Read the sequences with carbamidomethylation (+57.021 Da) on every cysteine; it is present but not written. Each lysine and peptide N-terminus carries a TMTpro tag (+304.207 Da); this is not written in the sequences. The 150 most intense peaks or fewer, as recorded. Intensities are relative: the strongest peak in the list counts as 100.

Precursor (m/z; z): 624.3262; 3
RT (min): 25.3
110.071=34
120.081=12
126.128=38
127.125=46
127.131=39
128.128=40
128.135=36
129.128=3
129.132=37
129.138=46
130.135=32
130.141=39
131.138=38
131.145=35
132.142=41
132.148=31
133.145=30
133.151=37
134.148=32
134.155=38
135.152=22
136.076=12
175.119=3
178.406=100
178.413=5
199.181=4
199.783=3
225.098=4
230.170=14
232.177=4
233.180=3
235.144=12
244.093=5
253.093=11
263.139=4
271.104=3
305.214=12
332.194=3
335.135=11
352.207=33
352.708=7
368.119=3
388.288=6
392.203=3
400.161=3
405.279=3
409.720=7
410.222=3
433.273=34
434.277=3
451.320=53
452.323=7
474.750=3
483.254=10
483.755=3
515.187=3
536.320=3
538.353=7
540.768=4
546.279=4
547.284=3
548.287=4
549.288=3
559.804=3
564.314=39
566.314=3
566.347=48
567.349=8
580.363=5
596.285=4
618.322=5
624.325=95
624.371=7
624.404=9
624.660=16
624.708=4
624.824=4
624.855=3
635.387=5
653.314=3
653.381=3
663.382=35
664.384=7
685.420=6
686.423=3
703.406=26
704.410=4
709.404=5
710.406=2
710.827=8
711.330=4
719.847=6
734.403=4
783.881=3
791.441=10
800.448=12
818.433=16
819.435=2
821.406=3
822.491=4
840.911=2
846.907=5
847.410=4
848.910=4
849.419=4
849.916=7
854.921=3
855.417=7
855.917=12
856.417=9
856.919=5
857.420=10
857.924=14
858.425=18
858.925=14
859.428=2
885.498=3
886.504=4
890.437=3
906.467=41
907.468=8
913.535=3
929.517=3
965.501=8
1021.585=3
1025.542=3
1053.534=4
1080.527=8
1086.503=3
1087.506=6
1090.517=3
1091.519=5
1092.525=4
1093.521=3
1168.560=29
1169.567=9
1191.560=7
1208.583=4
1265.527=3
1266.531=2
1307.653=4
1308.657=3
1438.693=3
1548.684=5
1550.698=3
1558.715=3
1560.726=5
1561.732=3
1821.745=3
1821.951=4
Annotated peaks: 451.320: y_1 +K; 566.347: y_2 +D; 703.406: y_3 +H; 352.207: y_3++; 818.433: y_4 +D; 409.720: y_4++; 965.501: y_5 +F; 483.254: y_5++; 1080.527: y_6 +D; 540.768: y_6++; 1208.583: y_7 +Q; 1307.653: y_8 +V; 1438.693: y_9 +M; 719.847: y_9++; 433.273: b_1 +Q; 564.314: b_2 +M; 663.382: b_3 +V; 791.441: b_4 +Q; 906.467: b_5 +D; 1053.534: b_6 +F; 1168.560: b_7 +D; 653.314: b_8++ +H; 710.827: b_9++ +D; 1191.560: y_7-NH3; 596.285: y_7-NH3++; 405.279: a_1; 536.320: a_2; 635.387: a_3; 1025.542: a_6; 618.322: parent-H2O+++; 624.325: parent+++; 225.098: int DH-CO; 244.093: int QD; 253.093: int DH; 368.119: int DHD; 400.161: int FDH; 515.187: int DFDH; 110.071: immonium H; 120.081: immonium F; 305.214: whole tag; 126.128: reporter ion; 127.125: reporter ion; 127.131: reporter ion; 128.128: reporter ion; 128.135: reporter ion; 129.128: reporter ion; 129.132: reporter ion; 129.138: reporter ion; 130.135: reporter ion; 130.141: reporter ion; 131.138: reporter ion; 131.145: reporter ion; 132.142: reporter ion; 132.148: reporter ion; 133.145: reporter ion; 133.151: reporter ion; 134.148: reporter ion; 134.155: reporter ion; 135.152: reporter ion; 352.708: y_3++ 13C; 410.222: y_4++ 13C; 434.277: b_1 13C; 452.323: y_1 13C; 483.755: y_5++ 13C; 567.349: y_2 13C; 624.660: parent+++ 13C; 664.384: b_3 13C; 704.410: y_3 13C; 711.330: b_9++ 13C; 819.435: y_4 13C; 907.468: b_5 13C; 1169.567: b_7 13C; 1308.657: y_8 13C
Leading candidate: QMVQDFDHDK
Confidence in the match: 99%
Modifications: only the fixed ones
Molecular formula: C69[13C]14H129N17[15N]4O25S
Monoisotopic mass: 1869.9540 Da
Precursor mass error: +1.5 ppm
Share of listed intensity explained: 74%
Cleavages seen: 9 of 9
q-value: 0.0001
Organism: Homo sapiens
Neutral mass: 1869.957 Da
Residues the ladder does not order: none

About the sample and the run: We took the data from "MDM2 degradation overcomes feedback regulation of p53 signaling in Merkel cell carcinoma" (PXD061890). Biological source: Homo sapiens. Protein digestion was performed with trypsin. Acquisition: HCD on Orbitrap Fusion Lumos.